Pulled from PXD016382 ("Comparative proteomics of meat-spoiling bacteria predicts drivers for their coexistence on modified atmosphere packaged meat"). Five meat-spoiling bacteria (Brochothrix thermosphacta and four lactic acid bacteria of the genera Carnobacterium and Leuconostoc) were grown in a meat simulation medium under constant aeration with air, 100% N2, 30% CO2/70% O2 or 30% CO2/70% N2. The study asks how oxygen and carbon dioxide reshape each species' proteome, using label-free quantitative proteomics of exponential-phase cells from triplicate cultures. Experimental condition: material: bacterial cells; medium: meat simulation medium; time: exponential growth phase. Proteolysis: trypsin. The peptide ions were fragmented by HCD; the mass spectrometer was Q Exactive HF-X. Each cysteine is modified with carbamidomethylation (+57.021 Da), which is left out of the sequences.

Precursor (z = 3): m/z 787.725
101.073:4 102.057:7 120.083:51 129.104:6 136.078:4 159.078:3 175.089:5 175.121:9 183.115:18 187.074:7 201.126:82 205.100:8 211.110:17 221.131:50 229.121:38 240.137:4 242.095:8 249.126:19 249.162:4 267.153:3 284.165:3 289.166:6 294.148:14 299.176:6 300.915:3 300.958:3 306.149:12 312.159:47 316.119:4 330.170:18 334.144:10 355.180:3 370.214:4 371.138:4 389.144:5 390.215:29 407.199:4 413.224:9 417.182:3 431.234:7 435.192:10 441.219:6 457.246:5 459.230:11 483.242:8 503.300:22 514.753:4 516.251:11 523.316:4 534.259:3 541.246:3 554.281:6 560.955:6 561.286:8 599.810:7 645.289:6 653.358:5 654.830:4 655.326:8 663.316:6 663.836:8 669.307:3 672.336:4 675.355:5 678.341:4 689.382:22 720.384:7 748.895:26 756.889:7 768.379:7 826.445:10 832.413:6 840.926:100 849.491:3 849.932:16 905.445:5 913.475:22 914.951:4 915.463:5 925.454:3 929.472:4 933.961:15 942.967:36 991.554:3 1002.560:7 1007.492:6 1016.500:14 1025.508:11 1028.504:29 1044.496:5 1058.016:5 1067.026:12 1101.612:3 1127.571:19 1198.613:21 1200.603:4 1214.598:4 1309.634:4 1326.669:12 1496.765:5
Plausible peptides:
1) EVTFGEW[Oxidation]GLQAVDSHWITNR | 75%
Neutral mass: 2360.153 Da
Explained peaks: {"immonium Q": 101.07, "a1": 102.06, "immonium F": 120.08, "GE-CO internal": 159.08, "y1": 175.12, "GE internal": 187.07, "a2": 201.13, "FG internal": 205.10, "b2-H2O": 211.11, "TF-CO internal": 221.13, "b2": 229.12, "TF internal": 249.13, "y2": 289.17, "GLQ internal": 299.18, "TFG internal": 306.15, "b3-H2O": 312.16, "b3": 330.17, "FGE internal": 334.14, "GLQA internal": 370.21, "y3": 390.22, "TFGE internal": 435.19, "y7++": 457.25, "b4-H2O": 459.23, "y4": 503.30, "y8++": 514.75, "b5-H2O": 516.25, "b5": 534.26, "y10++": 599.81, "y11-H2O++": 654.83, "y11-NH3++": 655.33, "y11++": 663.84, "y5": 689.38, "y12++": 720.38, "y13++": 748.90, "y6": 826.45, "y14-H2O++": 840.93, "y14++": 849.93, "y15-H2O++": 905.45, "y7": 913.48, "y16-H2O++": 933.96, "y16++": 942.97, "y17-H2O++": 1007.49, "y17++": 1016.50, "y8": 1028.50, "y18-H2O++": 1058.02, "y18++": 1067.03, "y9": 1127.57, "y10": 1198.61, "y11-NH3": 1309.63, "y11": 1326.67}